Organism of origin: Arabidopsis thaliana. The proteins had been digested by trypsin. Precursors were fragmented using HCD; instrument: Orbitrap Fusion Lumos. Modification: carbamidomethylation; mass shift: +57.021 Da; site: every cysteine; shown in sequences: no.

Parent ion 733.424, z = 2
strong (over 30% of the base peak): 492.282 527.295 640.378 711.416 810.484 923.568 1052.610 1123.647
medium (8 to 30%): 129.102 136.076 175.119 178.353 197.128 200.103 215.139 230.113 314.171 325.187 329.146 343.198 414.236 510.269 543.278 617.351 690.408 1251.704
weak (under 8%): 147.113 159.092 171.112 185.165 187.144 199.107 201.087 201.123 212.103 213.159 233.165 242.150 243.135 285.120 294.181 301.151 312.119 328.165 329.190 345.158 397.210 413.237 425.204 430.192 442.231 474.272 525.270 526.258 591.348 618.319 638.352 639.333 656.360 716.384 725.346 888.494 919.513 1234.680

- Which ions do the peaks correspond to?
  175.119,y1 +R
329.190,y3 +GP
527.295,y5 +PT
640.378,y6 +L
711.416,y7 +A
810.484,y8 +V
923.568,y9 +L
1052.610,y10 +E
1123.647,y11 +A
1251.704,y12 +Q
215.139,b2 +LT
343.198,b3 +Q
414.236,b4 +A
543.278,b5 +E
656.360,b6 +L
510.269,y5-NH3
1234.680,y12-NH3
617.351,y12-H2O 2+
197.128,b2-H2O
325.187,b3-H2O
397.210,b4-NH3
525.270,b5-H2O
638.352,b6-H2O
639.333,b6-NH3
187.144,a2
171.112,int. VA
185.165,int. LV-CO
199.107,int. PT
200.103,int. QA
201.087,int. AE
212.103,int. TQ-H2O
213.159,int. LV
230.113,int. TQ
243.135,int. EL
301.151,int. TQA
314.171,int. AEL
329.146,int. QAE
413.237,int. AELV
430.192,int. TQAE
442.231,int. QAEL

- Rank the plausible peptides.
  1. LTQAELVALPTGPR	0.99

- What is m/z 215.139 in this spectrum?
  The signal at m/z 215.139 is annotated b2: the first 2 residues (LT), charge 1+.

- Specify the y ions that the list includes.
  y1, y3, y5, y6, y7, y8, y9, y10, y11 and y12.

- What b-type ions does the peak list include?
  b2, b3, b4, b5 and b6.

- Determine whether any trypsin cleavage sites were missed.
  Zero.